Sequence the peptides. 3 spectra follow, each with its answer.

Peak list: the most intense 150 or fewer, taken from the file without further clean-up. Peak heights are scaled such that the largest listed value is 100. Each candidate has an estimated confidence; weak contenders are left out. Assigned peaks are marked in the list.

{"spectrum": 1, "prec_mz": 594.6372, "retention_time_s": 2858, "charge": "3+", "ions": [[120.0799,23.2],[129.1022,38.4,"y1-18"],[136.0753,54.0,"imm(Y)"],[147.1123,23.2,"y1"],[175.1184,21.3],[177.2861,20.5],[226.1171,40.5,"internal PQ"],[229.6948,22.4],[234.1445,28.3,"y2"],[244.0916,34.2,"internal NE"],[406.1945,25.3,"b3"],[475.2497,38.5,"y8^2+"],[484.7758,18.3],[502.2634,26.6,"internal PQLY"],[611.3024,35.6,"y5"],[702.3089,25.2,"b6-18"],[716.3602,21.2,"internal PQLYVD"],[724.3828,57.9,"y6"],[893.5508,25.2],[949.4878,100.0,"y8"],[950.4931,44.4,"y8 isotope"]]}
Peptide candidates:
#1 EIYANEIPQLYVDSK | 0.90
Calculated mass: 1780.8883 Da
Explained intensity: 82%
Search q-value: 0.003
Source protein: DNA polymerase (pola-1, C7IVS4)
Residues: 707-721
Observed mass: 1780.890 Da

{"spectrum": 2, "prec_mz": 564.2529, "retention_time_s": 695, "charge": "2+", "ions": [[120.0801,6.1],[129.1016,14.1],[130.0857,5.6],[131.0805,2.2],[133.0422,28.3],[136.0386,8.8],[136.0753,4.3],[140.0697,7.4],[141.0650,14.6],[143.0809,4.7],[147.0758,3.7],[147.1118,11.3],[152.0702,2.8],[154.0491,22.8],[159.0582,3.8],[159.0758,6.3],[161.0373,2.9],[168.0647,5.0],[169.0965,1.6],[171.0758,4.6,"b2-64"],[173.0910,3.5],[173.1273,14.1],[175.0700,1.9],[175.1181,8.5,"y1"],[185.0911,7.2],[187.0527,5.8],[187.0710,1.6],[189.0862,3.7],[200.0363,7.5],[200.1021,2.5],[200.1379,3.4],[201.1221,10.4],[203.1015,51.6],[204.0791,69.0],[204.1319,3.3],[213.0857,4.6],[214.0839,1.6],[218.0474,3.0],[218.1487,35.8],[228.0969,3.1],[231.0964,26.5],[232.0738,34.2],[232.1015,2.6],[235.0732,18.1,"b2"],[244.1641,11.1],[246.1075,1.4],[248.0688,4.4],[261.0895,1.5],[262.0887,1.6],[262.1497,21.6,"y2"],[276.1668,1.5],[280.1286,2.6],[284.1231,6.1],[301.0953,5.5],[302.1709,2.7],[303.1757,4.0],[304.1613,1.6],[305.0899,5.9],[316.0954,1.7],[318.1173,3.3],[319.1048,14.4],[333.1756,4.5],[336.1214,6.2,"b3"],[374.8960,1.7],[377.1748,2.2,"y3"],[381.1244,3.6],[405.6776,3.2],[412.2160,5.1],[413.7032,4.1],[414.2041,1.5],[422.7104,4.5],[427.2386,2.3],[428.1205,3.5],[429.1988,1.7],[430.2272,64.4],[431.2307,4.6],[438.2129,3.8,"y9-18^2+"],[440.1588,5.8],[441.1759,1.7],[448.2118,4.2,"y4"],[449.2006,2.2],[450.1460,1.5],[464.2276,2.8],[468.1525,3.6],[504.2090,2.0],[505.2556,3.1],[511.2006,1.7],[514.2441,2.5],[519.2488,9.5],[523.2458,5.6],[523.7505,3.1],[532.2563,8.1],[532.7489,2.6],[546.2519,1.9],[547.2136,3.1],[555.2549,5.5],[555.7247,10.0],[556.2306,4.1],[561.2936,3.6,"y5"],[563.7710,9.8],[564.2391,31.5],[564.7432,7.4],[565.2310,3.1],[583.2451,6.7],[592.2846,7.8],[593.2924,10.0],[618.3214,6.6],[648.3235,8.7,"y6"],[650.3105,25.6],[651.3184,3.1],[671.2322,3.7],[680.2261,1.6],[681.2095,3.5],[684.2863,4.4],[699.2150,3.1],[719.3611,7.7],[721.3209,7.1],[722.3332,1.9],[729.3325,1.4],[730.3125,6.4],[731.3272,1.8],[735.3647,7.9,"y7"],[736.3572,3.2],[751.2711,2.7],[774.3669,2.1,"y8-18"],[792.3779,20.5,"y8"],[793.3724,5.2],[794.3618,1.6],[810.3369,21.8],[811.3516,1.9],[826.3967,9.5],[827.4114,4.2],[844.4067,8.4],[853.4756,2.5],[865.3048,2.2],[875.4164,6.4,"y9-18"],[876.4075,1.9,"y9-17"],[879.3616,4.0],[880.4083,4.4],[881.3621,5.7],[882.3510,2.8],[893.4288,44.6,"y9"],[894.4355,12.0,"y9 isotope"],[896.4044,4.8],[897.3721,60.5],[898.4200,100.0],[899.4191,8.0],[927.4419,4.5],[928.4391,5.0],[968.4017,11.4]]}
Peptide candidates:
#1 SM[+15.9949]TGSSLADSR | 0.90
Calculated mass: 1126.4925 Da
Explained intensity: 13%
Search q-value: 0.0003
Source protein: Yeast SEC homolog (sec-24.2, Q23368)
Residues: 753-763
Observed mass: 1126.491 Da

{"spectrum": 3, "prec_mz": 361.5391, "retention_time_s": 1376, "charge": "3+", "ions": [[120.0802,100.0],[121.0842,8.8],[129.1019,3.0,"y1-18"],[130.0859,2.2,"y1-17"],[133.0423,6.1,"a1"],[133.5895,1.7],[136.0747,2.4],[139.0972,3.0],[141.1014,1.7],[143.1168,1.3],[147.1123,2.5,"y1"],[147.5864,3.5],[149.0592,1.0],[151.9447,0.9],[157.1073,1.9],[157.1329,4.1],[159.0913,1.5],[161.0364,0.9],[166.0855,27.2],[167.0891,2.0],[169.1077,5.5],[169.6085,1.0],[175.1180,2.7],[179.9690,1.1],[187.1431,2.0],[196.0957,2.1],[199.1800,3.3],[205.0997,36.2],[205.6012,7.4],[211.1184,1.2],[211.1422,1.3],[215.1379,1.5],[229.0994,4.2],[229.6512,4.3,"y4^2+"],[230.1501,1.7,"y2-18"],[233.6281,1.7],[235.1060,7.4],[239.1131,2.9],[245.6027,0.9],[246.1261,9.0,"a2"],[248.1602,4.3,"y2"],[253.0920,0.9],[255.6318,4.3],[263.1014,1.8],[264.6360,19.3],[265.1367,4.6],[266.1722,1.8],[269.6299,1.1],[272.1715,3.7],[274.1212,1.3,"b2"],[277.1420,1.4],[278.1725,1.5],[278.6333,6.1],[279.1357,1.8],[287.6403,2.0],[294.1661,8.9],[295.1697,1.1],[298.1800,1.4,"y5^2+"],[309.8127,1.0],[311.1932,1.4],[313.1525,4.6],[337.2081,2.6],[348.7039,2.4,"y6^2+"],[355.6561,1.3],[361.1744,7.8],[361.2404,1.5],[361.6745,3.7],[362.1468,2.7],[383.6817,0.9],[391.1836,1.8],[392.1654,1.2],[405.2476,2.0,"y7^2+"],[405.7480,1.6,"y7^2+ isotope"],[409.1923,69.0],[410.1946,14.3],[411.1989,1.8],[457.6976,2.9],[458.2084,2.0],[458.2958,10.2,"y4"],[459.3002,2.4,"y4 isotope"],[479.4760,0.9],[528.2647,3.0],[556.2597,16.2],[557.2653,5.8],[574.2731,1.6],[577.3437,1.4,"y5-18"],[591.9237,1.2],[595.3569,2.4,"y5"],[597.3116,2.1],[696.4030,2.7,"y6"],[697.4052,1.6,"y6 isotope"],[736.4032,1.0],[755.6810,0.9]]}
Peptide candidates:
#1 C[+57.0215]LITHPLTK | 0.90
Calculated mass: 1081.5954 Da
Explained intensity: 12%
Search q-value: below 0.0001
Source protein: U6 snRNA-specific terminal uridylyltransferase (usip-1, Q23652)
Residues: 214-222
Observed mass: 1081.595 Da

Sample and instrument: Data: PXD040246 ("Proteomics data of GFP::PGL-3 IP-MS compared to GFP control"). Taxon: Caenorhabditis elegans. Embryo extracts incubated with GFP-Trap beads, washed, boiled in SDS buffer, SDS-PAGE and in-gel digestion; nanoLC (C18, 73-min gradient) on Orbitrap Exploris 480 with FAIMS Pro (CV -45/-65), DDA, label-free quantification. Experimental condition: material: embryos; treatment: heat stress (26 °C); extract: GFP-Trap immunoprecipitation. Digestion was done with trypsin. How were the spectra acquired? On Orbitrap Exploris 480, using HCD.